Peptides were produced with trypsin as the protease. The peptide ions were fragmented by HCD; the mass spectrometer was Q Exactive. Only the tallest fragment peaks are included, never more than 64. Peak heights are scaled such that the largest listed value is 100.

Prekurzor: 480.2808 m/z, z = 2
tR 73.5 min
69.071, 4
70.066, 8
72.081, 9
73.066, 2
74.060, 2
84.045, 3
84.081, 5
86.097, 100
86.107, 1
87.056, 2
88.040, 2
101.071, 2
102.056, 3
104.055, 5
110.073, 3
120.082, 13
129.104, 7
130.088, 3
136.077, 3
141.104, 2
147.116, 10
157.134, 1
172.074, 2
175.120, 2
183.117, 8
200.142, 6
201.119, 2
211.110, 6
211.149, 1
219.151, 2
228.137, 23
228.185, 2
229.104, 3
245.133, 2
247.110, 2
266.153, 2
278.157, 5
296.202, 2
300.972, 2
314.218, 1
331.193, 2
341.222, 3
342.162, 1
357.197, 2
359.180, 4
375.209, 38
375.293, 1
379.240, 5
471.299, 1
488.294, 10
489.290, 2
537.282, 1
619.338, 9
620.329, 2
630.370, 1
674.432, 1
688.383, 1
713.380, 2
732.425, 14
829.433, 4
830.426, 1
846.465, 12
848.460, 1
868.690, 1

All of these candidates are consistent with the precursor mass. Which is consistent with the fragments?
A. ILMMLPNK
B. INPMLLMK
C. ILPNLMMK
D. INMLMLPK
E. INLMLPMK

Answer: E

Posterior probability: 0.99
Fragment ions: 147.116 = y1 +K; 278.157 = y2 +M; 375.209 = y3 +P; 488.294 = y4 +L; 619.338 = y5 +M; 732.425 = y6 +L; 846.465 = y7 +N; 228.137 = b2 +IN; 341.222 = b3 +L; 129.104 = y1-H2O; 130.088 = y1-NH3; 357.197 = y3-H2O; 829.433 = y7-NH3; 211.110 = b2-NH3; 200.142 = a2; 229.104 = internal PM; 245.133 = internal LM; 359.180 = internal NLM; 70.066 = imm. P; 84.081 = imm. K-NH3; 86.097 = imm. L/I; 87.056 = imm. N; 104.055 = imm. M